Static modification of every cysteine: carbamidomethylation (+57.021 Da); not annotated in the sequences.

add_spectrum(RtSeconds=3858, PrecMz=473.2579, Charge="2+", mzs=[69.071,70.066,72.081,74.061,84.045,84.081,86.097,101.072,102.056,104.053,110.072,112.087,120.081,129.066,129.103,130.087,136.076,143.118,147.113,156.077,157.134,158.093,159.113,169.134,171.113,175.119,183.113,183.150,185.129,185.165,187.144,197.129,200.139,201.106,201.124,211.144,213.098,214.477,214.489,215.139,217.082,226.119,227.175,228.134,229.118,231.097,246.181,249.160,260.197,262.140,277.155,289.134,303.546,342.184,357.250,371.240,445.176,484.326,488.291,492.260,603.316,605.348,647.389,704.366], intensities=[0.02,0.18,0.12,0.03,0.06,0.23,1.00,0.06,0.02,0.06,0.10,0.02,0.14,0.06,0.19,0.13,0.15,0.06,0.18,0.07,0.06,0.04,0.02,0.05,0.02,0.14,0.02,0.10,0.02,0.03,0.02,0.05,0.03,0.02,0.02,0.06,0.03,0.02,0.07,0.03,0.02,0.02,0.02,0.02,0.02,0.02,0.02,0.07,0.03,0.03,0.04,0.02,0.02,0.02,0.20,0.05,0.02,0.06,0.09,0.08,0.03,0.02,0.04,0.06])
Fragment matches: 147.11 = y1 +K, 260.20 = y2 +I, 357.25 = y3 +P, 488.29 = y4 +M, 603.32 = y5 +D, 704.37 = y6 +T, 129.07 = b2 +AG, 129.10 = y1-H2O, 130.09 = y1-NH3, 101.07 = a2, 143.12 = int. GL-CO, 171.11 = int. GL, 183.15 = int. PI-CO, 187.14 = int. LT-CO, 197.13 = int. LT-H2O, 211.14 = int. PI, 215.14 = int. LT, 217.08 = int. TD, 342.18 = int. MPI, 445.18 = int. TDMP, 70.07 = Imm-P, 74.06 = Imm-T, 84.08 = Imm-K-NH3, 86.10 = Imm-L/I, 104.05 = Imm-M
Proposed sequence: AGLTDMPIK
Confidence: 99%
Other candidates: none
Modifications: none | Monoisotopic mass: 944.5001 Da | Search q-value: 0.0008 | Taxon: Staphylococcus aureus | Precursor neutral mass: 944.501 Da | Termini: one end was not made by the enzyme | Order not fixed by the main ion series: A1-G2

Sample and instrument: Derived from Staphylococcus aureus. The sample: strain: SA191REV (sequence type 239); material: cells; medium: LB. Proteolytic enzyme: trypsin. Spectra were acquired on Q Exactive HF.